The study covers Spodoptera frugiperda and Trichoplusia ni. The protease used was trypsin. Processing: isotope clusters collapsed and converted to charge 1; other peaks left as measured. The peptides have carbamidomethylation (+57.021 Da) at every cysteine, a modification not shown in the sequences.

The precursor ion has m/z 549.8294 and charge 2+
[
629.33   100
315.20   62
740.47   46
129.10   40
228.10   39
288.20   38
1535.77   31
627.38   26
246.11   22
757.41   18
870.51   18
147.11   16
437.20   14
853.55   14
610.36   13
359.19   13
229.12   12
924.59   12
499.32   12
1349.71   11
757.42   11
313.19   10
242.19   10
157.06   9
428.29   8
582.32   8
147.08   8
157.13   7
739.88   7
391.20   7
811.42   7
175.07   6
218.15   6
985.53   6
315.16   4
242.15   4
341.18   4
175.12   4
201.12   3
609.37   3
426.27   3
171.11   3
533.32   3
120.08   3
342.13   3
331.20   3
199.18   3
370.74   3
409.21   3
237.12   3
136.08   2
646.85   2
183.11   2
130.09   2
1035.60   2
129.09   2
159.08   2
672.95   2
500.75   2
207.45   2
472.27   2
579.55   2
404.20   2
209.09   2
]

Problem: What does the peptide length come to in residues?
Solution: 11 residues long.

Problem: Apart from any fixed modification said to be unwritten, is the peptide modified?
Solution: The answer is no.

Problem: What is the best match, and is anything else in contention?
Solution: SSALLQALPAK [99%]

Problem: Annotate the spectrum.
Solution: 129.10 -> y1-H2O, 130.09 -> y1-NH3, 147.08 -> a2, 147.11 -> y1, 157.06 -> b2-H2O, 159.08 -> int SA, 175.07 -> b2, 201.12 -> y2-NH3, 218.15 -> y2, 228.10 -> b3-H2O, 242.15 -> int LQ, 246.11 -> b3, 313.19 -> int LQA, 315.20 -> y3, 331.20 -> a4, 341.18 -> b4-H2O, 359.19 -> b4, 370.74 -> y7++, 426.27 -> int ALLQ, 428.29 -> y4, 472.27 -> b5, 499.32 -> y5, 582.32 -> b6-H2O, 610.36 -> y6-NH3, 627.38 -> y6, 740.47 -> y7, 853.55 -> y8, 924.59 -> y9

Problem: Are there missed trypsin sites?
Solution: Missed sites: 0.

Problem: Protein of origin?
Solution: Shootin-1-like (LOC113494772, A0A7E5VL72, Trichoplusia ni), residues 171 to 181.

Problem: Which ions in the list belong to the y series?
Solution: y1, y2, y3, y4, y5, y6, y7, y8 and y9.